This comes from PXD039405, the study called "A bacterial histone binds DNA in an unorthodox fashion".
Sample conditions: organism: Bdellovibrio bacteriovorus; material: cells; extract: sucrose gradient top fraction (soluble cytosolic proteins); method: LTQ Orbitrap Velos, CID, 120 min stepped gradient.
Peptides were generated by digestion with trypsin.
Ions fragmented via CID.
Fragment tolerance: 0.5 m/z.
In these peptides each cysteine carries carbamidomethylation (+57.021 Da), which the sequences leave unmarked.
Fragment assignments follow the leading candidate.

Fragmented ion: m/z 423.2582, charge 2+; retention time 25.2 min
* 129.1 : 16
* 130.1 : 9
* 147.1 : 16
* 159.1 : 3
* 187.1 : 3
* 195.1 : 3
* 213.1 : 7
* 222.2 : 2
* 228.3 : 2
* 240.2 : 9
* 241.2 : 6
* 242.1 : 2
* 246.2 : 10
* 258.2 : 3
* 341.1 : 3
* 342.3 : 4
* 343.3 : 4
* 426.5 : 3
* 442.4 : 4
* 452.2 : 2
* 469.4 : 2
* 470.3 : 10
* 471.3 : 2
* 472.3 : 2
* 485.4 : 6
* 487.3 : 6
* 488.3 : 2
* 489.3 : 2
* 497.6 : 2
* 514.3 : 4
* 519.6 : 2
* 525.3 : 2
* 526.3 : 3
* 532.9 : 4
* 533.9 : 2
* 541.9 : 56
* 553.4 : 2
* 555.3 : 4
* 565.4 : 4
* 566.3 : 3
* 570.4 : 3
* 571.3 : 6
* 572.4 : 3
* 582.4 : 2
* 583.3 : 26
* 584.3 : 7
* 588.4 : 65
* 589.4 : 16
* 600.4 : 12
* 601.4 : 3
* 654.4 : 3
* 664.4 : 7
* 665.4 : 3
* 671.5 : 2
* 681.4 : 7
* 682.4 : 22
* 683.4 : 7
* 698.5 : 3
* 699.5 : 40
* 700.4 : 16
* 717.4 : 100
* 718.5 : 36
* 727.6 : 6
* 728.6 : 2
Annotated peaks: 147.1 [y1 +K]; 246.2 [y2 +V]; 588.4 [y5 +TQL]; 717.4 [y6 +E]; 258.2 [b2 +KE]; 600.4 [b5 +TQL]; 699.5 [b6 +V]; 129.1 [y1-18]; 228.3 [y2-18]; 570.4 [y5-18]; 240.2 [b2-18]; 470.3 [b4-17]; 582.4 [b5-18]; 583.3 [b5-17]; 681.4 [b6-18]; 682.4 [b6-17]; 471.3 [b4-17 isotope]; 584.3 [b5-17 isotope]; 589.4 [y5 isotope]; 601.4 [b5 isotope]; 683.4 [b6-17 isotope]; 718.5 [y6 isotope]
Match: KETQLVK (secure, 99%)
Calculated mass: 844.5018 Da | Precursor mass error: +0.0 ppm | Matched intensity: 66% | Protein match: HNH nuclease domain-containing protein (B9G79_15040, A0A1Z3NBE2) | Species: Bdellovibrio bacteriovorus | Neutral mass: 844.502 Da | Order taken from the database: T3-L5